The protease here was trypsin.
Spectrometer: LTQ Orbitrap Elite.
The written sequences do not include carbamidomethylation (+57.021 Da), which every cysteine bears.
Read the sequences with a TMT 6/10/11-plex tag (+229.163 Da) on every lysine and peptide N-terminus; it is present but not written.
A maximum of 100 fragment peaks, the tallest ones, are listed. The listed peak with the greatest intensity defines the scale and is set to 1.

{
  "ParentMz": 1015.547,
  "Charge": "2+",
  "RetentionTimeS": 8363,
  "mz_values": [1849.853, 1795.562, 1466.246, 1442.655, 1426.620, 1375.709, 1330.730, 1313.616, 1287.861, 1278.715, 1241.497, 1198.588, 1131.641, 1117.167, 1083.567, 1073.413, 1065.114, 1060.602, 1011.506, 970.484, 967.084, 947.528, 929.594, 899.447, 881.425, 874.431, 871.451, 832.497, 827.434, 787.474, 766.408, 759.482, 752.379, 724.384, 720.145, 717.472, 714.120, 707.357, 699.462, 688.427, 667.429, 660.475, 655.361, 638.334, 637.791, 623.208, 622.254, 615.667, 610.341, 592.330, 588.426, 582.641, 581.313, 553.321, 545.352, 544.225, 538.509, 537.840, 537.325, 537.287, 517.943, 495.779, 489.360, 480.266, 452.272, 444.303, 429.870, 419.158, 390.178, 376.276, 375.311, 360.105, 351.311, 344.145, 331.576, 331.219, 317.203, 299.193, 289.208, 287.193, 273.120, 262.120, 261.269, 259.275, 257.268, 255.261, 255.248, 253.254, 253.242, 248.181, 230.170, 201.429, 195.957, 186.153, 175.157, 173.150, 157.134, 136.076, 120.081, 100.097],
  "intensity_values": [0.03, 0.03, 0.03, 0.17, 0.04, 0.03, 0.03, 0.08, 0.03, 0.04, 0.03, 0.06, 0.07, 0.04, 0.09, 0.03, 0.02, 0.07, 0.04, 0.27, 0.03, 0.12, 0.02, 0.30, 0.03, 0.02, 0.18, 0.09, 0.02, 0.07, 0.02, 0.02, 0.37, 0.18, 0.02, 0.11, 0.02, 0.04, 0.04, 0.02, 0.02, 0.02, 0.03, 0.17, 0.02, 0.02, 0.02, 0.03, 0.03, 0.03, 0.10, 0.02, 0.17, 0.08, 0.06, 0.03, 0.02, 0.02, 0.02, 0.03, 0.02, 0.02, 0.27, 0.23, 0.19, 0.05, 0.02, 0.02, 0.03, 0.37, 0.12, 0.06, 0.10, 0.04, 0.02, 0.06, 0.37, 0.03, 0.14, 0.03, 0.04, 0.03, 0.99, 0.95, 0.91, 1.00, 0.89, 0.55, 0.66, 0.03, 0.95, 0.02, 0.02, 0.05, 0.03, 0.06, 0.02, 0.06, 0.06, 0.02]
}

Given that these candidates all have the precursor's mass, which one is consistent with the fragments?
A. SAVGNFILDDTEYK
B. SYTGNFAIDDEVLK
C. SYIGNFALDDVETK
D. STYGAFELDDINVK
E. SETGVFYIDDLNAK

The answer is SYTGNFAIDDEVLK, option B. b and y ions with a match: 2 for A, 20 for B, 3 for C, 4 for D and 2 for E.

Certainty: 0.99
Identified fragments:
ion	m/z
y1	376.276
y2	489.360
y3	588.426
y4	717.472
y5	832.497
y6	947.528
y7	1060.602
y8	1131.641
y9	1278.715
b1	317.203
b2	480.266
b3	581.313
b4	638.334
b5	752.379
b6	899.447
b7	970.484
b8	1083.567
b9	1198.588
b10	1313.616
b11	1442.655
y4-H2O	699.462
a1	289.208
a2	452.272
a3	553.321
a4	610.341
a5	724.384
a6	871.451
internal-TGN	273.120
internal-IDD	344.145
internal-DDE	360.105
internal-GNFA	390.178
imm. F	120.081
imm. Y	136.076
cleaved tag	230.170